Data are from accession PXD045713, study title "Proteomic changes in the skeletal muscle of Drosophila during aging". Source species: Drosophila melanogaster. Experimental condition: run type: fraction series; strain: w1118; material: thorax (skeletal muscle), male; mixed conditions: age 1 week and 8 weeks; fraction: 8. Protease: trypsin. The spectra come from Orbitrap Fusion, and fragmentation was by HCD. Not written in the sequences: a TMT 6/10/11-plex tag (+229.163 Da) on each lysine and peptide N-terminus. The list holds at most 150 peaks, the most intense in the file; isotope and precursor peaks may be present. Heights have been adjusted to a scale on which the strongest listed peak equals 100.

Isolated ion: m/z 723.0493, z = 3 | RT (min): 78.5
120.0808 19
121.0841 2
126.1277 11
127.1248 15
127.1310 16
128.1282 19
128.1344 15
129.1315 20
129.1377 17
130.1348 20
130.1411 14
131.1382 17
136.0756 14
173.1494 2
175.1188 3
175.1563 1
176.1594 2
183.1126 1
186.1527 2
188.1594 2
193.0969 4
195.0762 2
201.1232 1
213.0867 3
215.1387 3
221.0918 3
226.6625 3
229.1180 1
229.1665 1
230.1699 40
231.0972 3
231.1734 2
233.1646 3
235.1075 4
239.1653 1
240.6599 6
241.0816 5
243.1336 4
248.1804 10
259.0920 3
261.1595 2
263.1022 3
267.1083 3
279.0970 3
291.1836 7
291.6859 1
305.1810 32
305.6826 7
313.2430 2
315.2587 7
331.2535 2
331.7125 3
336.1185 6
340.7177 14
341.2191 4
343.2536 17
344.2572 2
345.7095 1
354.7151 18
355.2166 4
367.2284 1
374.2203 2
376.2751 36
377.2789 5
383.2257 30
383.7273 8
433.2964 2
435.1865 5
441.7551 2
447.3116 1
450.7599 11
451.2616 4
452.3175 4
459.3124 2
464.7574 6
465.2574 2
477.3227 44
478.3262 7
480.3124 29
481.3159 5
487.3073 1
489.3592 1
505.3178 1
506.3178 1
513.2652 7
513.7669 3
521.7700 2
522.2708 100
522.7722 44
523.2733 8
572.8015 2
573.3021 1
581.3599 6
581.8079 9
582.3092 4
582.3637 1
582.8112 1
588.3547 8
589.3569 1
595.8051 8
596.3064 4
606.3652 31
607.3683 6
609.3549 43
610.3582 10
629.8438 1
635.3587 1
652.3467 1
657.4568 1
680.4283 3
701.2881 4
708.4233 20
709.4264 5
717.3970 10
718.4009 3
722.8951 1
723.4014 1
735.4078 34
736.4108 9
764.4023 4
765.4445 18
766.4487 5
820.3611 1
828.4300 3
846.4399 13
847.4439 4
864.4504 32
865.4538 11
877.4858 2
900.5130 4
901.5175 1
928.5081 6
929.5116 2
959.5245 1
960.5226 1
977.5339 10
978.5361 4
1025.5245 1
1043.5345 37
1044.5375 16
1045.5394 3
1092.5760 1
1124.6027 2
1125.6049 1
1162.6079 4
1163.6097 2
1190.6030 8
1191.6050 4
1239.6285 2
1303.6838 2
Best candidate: IHEVGYDFLEEETK
Assignment confidence: 99%
Lower-ranked matches: none
Molecular formula: C93[13C]8H153N19[15N]2O31
Theoretical neutral mass: 2166.1250 Da
Matched intensity: 90%
Bond coverage: 13 of 13
Protein's organism: Drosophila melanogaster
Peak assignments:
120.0808 → Imm-F
121.0841 → Imm-F iso1
126.1277 → tag reporter
127.1248 → tag reporter
127.1310 → tag reporter
128.1282 → tag reporter
128.1344 → tag reporter
129.1315 → tag reporter
129.1377 → tag reporter
130.1348 → tag reporter
130.1411 → tag reporter
131.1382 → tag reporter
136.0756 → Imm-Y
193.0969 → int GY-CO
201.1232 → int EV-CO
213.0867 → int ET-H2O
215.1387 → int LE-CO
221.0918 → int GY
229.1180 → int EV
230.1699 → intact tag
231.0972 → int ET
231.1734 → intact tag iso1
233.1646 → int FL-CO
235.1075 → int DF-CO
239.1653 → y2^2
240.6599 → b2^2
241.0816 → int EE-H2O
243.1336 → int LE
259.0920 → int EE
261.1595 → int FL
263.1022 → int DF
267.1083 → int HE
279.0970 → int YD
305.1810 → b3^2
305.6826 → b3^2 iso1
315.2587 → a1
336.1185 → int GYD
343.2536 → b1
344.2572 → b1 iso1
345.7095 → b4-H2O^2
354.7151 → b4^2
355.2166 → b4^2 iso1
374.2203 → b5-H2O^2
376.2751 → y1
377.2789 → y1 iso1
383.2257 → b5^2
383.7273 → b5^2 iso1
435.1865 → int VGYD
452.3175 → a2
459.3124 → y2-H2O
464.7574 → b6^2
465.2574 → b6^2 iso1
477.3227 → y2
478.3262 → y2 iso1
480.3124 → b2
481.3159 → b2 iso1
513.2652 → b7-H2O^2
513.7669 → b7-H2O^2 iso1
522.2708 → b7^2
522.7722 → b7^2 iso1
523.2733 → b7^2 iso2
581.3599 → a3
582.3637 → a3 iso1
588.3547 → y3-H2O
589.3569 → y3-H2O iso1
595.8051 → b8^2
596.3064 → b8^2 iso1
606.3652 → y3
607.3683 → y3 iso1
609.3549 → b3
610.3582 → b3 iso1
652.3467 → b9^2
680.4283 → a4
708.4233 → b4
709.4264 → b4 iso1
717.3970 → y4-H2O
718.4009 → y4-H2O iso1
735.4078 → y4
736.4108 → y4 iso1
765.4445 → b5
766.4487 → b5 iso1
846.4399 → y5-H2O
847.4439 → y5-H2O iso1
864.4504 → y5
865.4538 → y5 iso1
900.5130 → a6
901.5175 → a6 iso1
928.5081 → b6
929.5116 → b6 iso1
959.5245 → y6-H2O
960.5226 → y6-H2O iso1
977.5339 → y6
978.5361 → y6 iso1
1025.5245 → b7-H2O
1043.5345 → b7
1044.5375 → b7 iso1
1045.5394 → b7 iso2
1124.6027 → y7
1125.6049 → y7 iso1
1162.6079 → a8
1163.6097 → a8 iso1
1190.6030 → b8
1191.6050 → b8 iso1
1239.6285 → y8
1303.6838 → b9